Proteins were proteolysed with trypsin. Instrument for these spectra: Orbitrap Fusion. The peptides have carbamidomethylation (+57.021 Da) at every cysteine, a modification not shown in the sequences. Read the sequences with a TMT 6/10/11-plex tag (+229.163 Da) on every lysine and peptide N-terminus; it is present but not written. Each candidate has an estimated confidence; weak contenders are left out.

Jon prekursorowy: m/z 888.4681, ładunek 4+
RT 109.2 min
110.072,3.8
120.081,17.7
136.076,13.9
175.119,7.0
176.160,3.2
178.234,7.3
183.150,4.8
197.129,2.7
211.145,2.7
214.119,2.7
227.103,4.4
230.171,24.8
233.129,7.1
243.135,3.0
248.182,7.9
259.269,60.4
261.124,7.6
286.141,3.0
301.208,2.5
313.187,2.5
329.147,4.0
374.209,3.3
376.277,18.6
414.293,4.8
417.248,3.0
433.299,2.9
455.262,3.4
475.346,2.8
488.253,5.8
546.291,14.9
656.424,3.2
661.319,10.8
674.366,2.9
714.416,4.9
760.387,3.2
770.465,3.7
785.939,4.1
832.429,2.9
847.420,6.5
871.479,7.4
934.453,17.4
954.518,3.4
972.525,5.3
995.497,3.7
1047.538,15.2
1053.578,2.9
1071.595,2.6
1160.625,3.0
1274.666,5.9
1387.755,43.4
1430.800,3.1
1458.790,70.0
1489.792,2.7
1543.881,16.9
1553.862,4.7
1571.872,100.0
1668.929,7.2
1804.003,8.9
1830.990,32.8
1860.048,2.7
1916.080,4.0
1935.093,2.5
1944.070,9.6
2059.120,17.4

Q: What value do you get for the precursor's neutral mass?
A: The expression (m/z − 1.00728) × 4 evaluates to 3549.843 Da.

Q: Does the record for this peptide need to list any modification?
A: Yes (deamidation on N23).

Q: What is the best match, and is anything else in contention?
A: AIEENKEDAIPYINFANLLSSVN[Deamidated]ELER, probability 99%

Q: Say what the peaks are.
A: {"120.08": "F immonium", "136.08": "Y immonium", "175.12": "y1", "183.15": "IP-CO internal", "211.15": "IP internal", "230.17": "intact tag", "233.13": "PY-CO internal", "243.14": "IE internal", "261.12": "PY internal", "301.21": "b1", "374.21": "IPY internal", "414.29": "b2", "417.25": "y3", "488.25": "PYIN internal", "546.29": "y4", "661.32": "y5", "760.39": "y6", "847.42": "y7", "934.45": "y8", "1047.54": "y9", "1160.63": "y10", "1274.67": "y11", "1387.76": "b8", "1430.80": "a9", "1458.79": "b9", "1543.88": "a10", "1553.86": "b10-H2O", "1571.87": "b10", "1668.93": "b11", "2059.12": "b14"}

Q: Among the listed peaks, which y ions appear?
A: y1, y3, y4, y5, y6, y7, y8, y9, y10 and y11.